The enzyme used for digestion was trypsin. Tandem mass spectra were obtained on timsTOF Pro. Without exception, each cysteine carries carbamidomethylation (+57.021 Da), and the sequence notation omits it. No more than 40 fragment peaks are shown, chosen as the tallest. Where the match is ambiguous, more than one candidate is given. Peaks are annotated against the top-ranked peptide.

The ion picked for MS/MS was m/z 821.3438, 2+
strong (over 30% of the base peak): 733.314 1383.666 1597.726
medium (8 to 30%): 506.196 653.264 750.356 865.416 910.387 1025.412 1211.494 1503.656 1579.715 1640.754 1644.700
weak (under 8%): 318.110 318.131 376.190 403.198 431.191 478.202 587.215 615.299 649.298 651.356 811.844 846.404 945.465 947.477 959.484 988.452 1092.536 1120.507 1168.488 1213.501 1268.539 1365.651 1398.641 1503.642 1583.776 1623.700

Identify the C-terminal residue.
R = arginine.

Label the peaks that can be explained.
| m/z | ion |
|---|---|
| 1025.412 | y9 |
| 1211.494 | y10 |
| 910.387 | y8 |
| 750.356 | y7 |
| 318.110 | b3 |
| 376.190 | y4 |
| 431.191 | b4 |
| 649.298 | y6 |
| 403.198 | a4 |

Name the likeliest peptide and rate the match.
EGMIWDCTCIGSGR
Confidence: very high, 99%

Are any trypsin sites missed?
No site was missed.

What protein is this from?
Fibronectin (A0A8C7TI06, Oncorhynchus mykiss), residues 113 to 126 (not unique: other genes encoding it, 10).